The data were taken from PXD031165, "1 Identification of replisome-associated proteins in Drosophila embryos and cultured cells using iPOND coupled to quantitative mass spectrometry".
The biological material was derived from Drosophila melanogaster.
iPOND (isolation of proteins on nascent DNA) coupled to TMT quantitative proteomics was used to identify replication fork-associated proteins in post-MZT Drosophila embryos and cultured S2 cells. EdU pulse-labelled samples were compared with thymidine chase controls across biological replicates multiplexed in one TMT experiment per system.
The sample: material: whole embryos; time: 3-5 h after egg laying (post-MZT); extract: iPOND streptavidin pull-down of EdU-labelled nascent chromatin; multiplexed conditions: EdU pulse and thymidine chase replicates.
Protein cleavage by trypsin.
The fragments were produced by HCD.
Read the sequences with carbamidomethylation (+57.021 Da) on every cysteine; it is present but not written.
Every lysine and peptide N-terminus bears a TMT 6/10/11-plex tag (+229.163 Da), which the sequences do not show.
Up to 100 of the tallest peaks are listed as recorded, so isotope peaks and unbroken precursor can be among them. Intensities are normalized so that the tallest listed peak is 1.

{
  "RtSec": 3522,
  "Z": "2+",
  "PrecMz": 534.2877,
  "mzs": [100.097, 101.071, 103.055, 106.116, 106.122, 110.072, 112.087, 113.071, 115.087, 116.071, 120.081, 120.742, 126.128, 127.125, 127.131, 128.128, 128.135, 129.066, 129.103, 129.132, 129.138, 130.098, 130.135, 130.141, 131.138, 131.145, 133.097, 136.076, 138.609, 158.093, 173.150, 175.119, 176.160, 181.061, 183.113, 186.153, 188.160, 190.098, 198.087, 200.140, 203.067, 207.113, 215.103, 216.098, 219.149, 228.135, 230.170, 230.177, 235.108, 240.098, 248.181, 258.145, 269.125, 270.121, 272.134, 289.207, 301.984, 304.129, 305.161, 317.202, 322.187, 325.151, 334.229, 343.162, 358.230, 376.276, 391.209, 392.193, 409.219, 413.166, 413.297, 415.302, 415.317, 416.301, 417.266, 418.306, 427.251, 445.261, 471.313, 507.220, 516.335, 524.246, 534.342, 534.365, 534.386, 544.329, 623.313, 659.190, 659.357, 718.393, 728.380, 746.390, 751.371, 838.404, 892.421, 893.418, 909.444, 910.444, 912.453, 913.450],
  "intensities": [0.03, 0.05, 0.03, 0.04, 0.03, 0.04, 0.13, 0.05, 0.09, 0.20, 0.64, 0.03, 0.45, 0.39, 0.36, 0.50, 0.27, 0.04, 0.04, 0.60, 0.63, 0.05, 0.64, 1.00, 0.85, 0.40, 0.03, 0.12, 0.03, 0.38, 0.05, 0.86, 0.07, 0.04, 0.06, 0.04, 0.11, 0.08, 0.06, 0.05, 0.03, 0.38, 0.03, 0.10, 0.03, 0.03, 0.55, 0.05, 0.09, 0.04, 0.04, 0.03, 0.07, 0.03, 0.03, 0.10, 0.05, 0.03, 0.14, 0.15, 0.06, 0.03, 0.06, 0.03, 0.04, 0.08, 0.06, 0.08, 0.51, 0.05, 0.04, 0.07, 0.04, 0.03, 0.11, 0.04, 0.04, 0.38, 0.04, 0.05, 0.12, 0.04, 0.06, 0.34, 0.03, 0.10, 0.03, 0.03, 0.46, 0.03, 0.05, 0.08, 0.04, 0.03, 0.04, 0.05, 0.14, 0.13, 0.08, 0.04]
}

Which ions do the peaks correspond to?
175.119: y1
322.187: y2
409.219: y3
524.246: y4
623.313: y5
751.371: y6
317.202: b1
445.261: b2
544.329: b3
659.357: b4
746.390: b5
158.093: y1-NH3
305.161: y2-NH3
391.209: y3-H2O
392.193: y3-NH3
507.220: y4-NH3
427.251: b2-H2O
728.380: b5-H2O
289.207: a1
417.266: a2
516.335: a3
718.393: a5
200.140: int(QV-CO)
203.067: int(DS)
207.113: int(SF-CO)
215.103: int(VD)
228.135: int(QV)
235.108: int(SF)
343.162: int(QVD)
101.071: imm Q
112.087: imm R-NH3
120.081: imm F
230.170: cleaved tag
126.128: reporter
127.125: reporter
127.131: reporter
128.128: reporter
128.135: reporter
129.132: reporter
129.138: reporter
130.135: reporter
130.141: reporter
131.138: reporter
131.145: reporter

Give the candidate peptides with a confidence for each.
SQVDSFR
Probability: 99%